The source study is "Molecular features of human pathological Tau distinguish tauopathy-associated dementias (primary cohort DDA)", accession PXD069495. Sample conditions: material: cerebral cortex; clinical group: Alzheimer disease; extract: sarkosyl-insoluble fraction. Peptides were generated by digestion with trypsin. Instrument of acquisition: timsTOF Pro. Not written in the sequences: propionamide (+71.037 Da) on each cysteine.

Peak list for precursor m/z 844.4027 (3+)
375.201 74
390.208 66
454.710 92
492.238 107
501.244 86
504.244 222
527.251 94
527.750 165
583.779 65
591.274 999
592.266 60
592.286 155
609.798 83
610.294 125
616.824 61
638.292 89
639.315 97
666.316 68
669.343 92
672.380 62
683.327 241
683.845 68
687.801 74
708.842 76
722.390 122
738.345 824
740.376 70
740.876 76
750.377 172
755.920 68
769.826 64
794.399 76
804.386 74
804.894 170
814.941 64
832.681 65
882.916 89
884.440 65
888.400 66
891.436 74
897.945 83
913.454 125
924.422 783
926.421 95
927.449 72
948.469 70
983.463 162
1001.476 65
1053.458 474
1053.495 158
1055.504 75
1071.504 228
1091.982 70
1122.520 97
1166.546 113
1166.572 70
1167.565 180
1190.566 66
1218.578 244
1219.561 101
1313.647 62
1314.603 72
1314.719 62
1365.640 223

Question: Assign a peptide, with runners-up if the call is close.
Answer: EAHGEILYSAFFLEWFSEEAR (firm, 99%)

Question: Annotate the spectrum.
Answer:
- 375.201: y3
- 504.244: y4
- 527.251: b10-H2O(2+)
- 583.779: y9(2+)
- 591.274: y5
- 609.798: b11(2+)
- 683.327: b12(2+)
- 738.345: y6
- 750.377: b7
- 804.386: b14(2+)
- 882.916: y14-NH3(2+)
- 913.454: b8
- 924.422: y7
- 1053.458: y8
- 1053.495: b10-H2O
- 1071.504: b10
- 1166.546: y9
- 1218.578: b11
- 1365.640: b12

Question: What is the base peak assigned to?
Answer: m/z: 591.274 | Ion: y5 | Description: the last 5 residues (SEEAR), charge 1+

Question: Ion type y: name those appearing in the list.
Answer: y3, y4, y5, y6, y7, y8 and y9.

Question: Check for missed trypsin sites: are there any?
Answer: No missed cleavages.